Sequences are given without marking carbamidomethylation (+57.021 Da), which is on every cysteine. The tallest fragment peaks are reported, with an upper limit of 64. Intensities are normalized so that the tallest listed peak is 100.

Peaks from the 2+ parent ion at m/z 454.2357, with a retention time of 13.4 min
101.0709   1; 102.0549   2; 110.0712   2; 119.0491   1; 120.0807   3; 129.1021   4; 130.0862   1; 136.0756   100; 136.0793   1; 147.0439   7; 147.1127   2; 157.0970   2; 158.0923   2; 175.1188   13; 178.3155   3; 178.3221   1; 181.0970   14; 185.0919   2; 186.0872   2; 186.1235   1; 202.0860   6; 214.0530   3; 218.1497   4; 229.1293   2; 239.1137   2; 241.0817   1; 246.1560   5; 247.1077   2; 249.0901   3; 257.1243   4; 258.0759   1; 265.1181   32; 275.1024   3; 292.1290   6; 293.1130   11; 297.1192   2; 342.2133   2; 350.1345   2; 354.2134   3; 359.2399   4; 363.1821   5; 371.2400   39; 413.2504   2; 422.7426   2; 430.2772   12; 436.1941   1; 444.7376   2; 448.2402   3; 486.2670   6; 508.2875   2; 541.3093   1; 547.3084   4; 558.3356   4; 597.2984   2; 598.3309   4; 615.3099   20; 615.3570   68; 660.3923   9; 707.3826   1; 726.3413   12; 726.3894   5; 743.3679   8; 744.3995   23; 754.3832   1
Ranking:
#1 YEGQAIAR - 99%
PTMs: none
Chemical formula: C39H62N12O13
Precursor error: +1.0 ppm
Explained intensity: 61%
Order not shown by the fragments: none
Interpreted peaks: 175.1188 is y1; 246.1560 is y2; 359.2399 is y3; 430.2772 is y4; 558.3356 is y5; 615.3570 is y6; 744.3995 is y7; 293.1130 is b2; 350.1345 is b3; 158.0923 is y1-NH3; 229.1293 is y2-NH3; 342.2133 is y3-NH3; 413.2504 is y4-NH3; 541.3093 is y5-NH3; 598.3309 is y6-NH3; 726.3894 is y7-H2O; 275.1024 is b2-H2O; 265.1181 is a2; 186.0872 is internal GQ; 257.1243 is internal GQA; 101.0709 is immonium Q; 102.0549 is immonium E; 136.0756 is immonium Y
Looks chimeric with: YQEDPVR (2+), giving 292.1290 is b2; 371.2400 is y3; 486.2670 is y4; 615.3099 is y5; 743.3679 is y6

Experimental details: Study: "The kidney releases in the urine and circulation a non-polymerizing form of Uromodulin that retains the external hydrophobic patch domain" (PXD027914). The proteins had been digested by trypsin. Precursors were fragmented using HCD.